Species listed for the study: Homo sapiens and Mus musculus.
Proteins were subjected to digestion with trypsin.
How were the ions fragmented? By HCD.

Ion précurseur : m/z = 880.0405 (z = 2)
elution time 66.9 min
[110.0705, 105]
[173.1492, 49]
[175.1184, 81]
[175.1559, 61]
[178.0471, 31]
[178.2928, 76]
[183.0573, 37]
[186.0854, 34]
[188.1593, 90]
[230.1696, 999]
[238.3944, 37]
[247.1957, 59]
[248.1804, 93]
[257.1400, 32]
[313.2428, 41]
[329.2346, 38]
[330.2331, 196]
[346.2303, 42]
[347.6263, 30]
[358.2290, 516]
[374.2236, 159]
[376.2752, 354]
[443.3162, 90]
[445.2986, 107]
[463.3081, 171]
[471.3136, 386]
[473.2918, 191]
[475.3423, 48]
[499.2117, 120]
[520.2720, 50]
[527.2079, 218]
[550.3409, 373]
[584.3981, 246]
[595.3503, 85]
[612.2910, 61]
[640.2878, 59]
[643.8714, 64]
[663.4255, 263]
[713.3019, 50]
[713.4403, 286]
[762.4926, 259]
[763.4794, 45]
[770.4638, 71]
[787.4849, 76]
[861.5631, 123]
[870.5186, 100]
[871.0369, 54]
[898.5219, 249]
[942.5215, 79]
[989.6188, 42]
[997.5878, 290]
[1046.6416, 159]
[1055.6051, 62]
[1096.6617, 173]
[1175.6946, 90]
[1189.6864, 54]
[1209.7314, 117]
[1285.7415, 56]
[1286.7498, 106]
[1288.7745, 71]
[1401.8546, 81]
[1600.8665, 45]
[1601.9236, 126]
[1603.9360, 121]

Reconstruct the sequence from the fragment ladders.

The 2+ precursor at m/z 880.0405 corresponds to a neutral mass of 1758.066 Da.

y series, C-terminal end first, starting from the mass of water plus a proton (19.018):
y1 376.2752: +357.2574 = K(+229.16)
y2 463.3081: +87.0329 = S
y3 550.3409: +87.0328 = S
y4 663.4255: +113.0846 = L/I
y5 762.4926: +99.0671 = V
y6 861.5631: +99.0705 = V
y7 989.6188: +128.0557 = Q
y8 1046.6416: +57.0228 = G
y9 1175.6946: +129.0530 = E
y10 1288.7745: +113.0799 = L/I
y11 1401.8546: +113.0801 = L/I
MH+ minus the last y ion: 357.22 = Q with the terminal +229.16

b fragments, read from the N-terminus, starting with one proton (1.007):
b1 358.2290: +357.2217 = Q with the terminal +229.16
b2 471.3136: +113.0846 = L/I
b3 584.3981: +113.0845 = L/I
b4 713.4403: +129.0422 = E
b5 770.4638: +57.0235 = G
b6 898.5219: +128.0581 = Q
b7 997.5878: +99.0659 = V
b8 1096.6617: +99.0739 = V
b9 1209.7314: +113.0697 = L/I
Difference between MH+ less water and the last b ion: 531.33 = unidentified residues

Answer: the peptide is [TMT6plex]-QLLEGQVVLSSK[TMT6plex], with calculated mass 1758.066 Da. Telling L from I takes more than these masses.

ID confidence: near certain, 99%
Annotation:
intact tag	230.1696
a1	330.2331
b1	358.2290
y1	376.2752
a2	443.3162
y2-H2O	445.2986
y2	463.3081
b2	471.3136
y3	550.3409
b3	584.3981
y4	663.4255
b4	713.4403
y5	762.4926
b5	770.4638
y6	861.5631
precursor-H2O++	871.0369
b6	898.5219
y7	989.6188
b7	997.5878
y8	1046.6416
b8	1096.6617
y9	1175.6946
b9	1209.7314
y10	1288.7745
y11	1401.8546